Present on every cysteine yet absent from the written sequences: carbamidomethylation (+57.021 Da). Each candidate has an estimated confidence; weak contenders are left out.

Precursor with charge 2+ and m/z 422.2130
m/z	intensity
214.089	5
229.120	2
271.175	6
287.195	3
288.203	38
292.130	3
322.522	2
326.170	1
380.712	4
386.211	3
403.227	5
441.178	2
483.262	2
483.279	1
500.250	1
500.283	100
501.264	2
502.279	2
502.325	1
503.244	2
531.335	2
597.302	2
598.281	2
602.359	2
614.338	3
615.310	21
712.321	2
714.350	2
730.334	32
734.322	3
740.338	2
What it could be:
#1 LDDPDLR | secure, 99%
Modified residues: none | Molecular formula: C35H58N10O14 | Calculated monoisotopic mass: 842.4134 Da | Intensity explained: 82% | Backbone bonds with an ion: 5 of 6 | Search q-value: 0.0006 | Source protein: Lipid-A-disaccharide synthase (lpxB, A0A0H3C7X4) | Organism: Caulobacter vibrioides | Neutral mass: 842.411 Da | Residues whose order the peaks leave open: L6-R7
Fragment annotation:
b2	229.120
y2-NH3	271.175
y2	288.203
int PDL	326.170
y3	403.227
y4-NH3	483.262
y4	500.283
y5-H2O	597.302
y5-NH3	598.281
y5	615.310
y6-H2O	712.321
y6	730.334

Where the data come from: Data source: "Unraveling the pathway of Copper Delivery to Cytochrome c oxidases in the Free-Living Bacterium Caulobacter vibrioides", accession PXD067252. Sample species: Caulobacter vibrioides NA1000. Recorded for this sample: strain: NA1000; material: whole cells. Enzymatic digestion was performed using trypsin. Acquired on timsTOF Pro.